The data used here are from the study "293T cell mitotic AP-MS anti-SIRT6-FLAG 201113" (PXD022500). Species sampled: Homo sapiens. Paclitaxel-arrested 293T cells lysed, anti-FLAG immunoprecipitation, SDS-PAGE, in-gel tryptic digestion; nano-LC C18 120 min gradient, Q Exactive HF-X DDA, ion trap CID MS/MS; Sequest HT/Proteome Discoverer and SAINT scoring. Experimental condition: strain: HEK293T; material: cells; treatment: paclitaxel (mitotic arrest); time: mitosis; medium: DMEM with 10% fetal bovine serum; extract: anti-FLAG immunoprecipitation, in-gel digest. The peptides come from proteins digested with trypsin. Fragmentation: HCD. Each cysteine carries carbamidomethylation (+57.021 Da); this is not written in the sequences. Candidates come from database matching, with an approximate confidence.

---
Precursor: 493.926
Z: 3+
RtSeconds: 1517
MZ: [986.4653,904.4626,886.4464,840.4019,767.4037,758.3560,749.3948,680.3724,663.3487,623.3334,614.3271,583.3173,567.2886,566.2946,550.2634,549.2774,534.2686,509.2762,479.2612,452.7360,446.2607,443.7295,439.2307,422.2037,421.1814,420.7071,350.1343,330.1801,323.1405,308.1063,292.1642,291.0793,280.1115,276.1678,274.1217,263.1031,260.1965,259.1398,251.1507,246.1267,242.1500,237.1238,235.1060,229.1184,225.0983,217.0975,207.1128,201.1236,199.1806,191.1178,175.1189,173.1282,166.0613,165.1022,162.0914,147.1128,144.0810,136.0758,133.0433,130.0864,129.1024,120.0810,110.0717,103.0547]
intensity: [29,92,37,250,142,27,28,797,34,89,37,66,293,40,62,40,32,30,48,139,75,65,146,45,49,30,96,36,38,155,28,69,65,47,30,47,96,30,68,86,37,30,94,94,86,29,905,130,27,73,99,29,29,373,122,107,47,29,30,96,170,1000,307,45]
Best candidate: SFDLIHSPHGELK
Match probability: 99%
Mods: none; Elemental formula: C67H102N18O20; Calculated mass: 1478.7518 Da; Protein: WD repeat-containing protein 3 (WDR3, Q9UNX4); Precursor neutral mass: 1478.756 Da; Order not shown by the fragments: S1-F2, G10-E11
Explained peaks:
y_1+	147.1128
y_2+	260.1965
y_4+	446.2607
y_5+	583.3173
y_5++	292.1642
y_6+	680.3724
y_7+	767.4037
y_8+	904.4626
y_8++	452.7360
y_9++	509.2762
y_11++	623.3334
b_2+	235.1060
b_3+	350.1343
y_1-H2O+	129.1024
y_1-NH3+	130.0864
y_5-NH3+	566.2946
y_6-NH3+	663.3487
y_7-H2O+	749.3948
y_8-H2O+	886.4464
y_8-H2O++	443.7295
y_11-H2O++	614.3271
b_2-H2O+	217.0975
a_2+	207.1128
internal-DL-CO	201.1236
internal-HS	225.0983
internal-DL	229.1184
internal-IH	251.1507
internal-FD	263.1031
internal-PHGE	421.1814
internal-DLIH	479.2612
internal-PHGEL	534.2686
Imm-H	110.0717
Imm-F	120.0810